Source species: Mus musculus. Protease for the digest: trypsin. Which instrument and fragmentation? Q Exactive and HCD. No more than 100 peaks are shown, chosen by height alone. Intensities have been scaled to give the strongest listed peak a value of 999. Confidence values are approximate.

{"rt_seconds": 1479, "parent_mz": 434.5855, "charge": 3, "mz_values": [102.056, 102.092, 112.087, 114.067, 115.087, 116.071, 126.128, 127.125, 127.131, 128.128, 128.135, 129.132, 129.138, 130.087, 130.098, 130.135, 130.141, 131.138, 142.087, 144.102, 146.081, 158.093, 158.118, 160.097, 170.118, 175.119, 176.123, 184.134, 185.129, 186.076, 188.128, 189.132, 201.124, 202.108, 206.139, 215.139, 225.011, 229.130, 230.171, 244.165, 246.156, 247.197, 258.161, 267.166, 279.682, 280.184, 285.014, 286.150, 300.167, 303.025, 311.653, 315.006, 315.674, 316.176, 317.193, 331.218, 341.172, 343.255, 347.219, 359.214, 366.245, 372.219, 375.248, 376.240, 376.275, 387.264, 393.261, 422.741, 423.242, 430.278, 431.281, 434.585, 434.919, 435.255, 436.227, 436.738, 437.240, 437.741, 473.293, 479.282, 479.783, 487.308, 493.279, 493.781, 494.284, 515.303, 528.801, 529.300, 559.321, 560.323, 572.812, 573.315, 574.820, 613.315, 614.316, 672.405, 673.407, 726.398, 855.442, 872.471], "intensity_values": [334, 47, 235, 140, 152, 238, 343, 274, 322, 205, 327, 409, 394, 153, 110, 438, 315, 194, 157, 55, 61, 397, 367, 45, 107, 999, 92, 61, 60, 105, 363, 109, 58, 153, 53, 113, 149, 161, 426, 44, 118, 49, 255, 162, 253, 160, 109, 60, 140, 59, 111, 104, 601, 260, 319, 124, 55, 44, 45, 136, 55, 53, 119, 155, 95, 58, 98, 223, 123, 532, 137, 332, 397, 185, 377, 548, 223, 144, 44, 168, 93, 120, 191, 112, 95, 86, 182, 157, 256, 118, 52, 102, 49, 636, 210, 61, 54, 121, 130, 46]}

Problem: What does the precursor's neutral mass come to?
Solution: That works out to 1300.735 Da: (m/z − 1.00728) × 3.

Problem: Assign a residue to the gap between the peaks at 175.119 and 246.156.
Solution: The two peaks differ by 71.037; this matches alanine (A), residue mass 71.037.

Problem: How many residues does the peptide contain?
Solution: Length: 9 residues.

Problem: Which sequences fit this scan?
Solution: (+229.16)-ERDLELAAR - 99%

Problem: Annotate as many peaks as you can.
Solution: 175.119: y1, 246.156: y2, 317.193: y3, 430.278: y4, 559.321: y5, 672.405: y6, 359.214: b1, 258.161: b2^2+, 315.674: b3^2+, 372.219: b4^2+, 872.471: b5, 436.738: b5^2+, 493.279: b6^2+, 528.801: b7^2+, 158.093: y1-NH3, 229.130: y2-NH3, 300.167: y3-NH3, 613.315: b3-NH3, 726.398: b4-NH3, 855.442: b5-NH3, 331.218: a1, 434.585: prec^3+, 185.129: int(LA), 102.056: immonium E, 112.087: immonium R-NH3, 230.171: whole tag, 126.128: reporter ion, 127.125: reporter ion, 127.131: reporter ion, 128.128: reporter ion, 128.135: reporter ion, 129.132: reporter ion, 129.138: reporter ion, 130.135: reporter ion, 130.141: reporter ion, 131.138: reporter ion, 176.123: y1 isotope, 316.176: b3^2+ isotope, 431.281: y4 isotope, 434.919: prec^3+ isotope, 435.255: prec^3+ 2nd isotope, 437.240: b5^2+ isotope, 437.741: b5^2+ 2nd isotope, 493.781: b6^2+ isotope, 494.284: b6^2+ 2nd isotope, 529.300: b7^2+ isotope, 560.323: y5 isotope, 614.316: b3-NH3 isotope, 673.407: y6 isotope

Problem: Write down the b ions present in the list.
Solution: b1, b2, b3, b4, b5, b6 and b7.